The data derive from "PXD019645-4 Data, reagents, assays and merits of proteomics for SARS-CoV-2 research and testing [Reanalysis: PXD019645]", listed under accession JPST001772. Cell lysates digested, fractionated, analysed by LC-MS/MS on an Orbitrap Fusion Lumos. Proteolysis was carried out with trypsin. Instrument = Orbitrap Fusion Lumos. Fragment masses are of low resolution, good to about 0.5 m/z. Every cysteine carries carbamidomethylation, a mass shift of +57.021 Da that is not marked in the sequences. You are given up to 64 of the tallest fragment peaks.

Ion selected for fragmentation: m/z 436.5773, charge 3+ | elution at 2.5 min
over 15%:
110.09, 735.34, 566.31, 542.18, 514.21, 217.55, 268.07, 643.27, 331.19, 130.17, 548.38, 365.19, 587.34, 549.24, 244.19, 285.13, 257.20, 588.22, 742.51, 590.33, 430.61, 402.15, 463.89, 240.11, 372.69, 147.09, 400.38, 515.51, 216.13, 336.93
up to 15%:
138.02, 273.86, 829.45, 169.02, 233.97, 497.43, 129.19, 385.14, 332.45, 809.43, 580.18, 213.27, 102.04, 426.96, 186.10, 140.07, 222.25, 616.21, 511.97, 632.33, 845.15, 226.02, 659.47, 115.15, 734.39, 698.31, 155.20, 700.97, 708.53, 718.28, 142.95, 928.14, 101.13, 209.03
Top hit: QRPPSVENRPK (prob. 99%)
Modified residues: none
Theoretical neutral mass: 1306.7106 Da
Cleavages seen: 10 of 10
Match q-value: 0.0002
Precursor neutral mass: 1306.710 Da
Identified fragments: b5 (566.31) | y4 (514.21) | y5 (643.27) | b3-NH3 (365.19) | y2 (244.19) | b2 (285.13) | a2 (257.20) | y6 (742.51) | y10^2 (590.33) | p-H2O^3 (430.61) | y8^2 (463.89) | b4^2 (240.11) | y1 (147.09) | y3 (400.38) | y7 (829.45) | b2^2 (142.95) | a1 (101.13)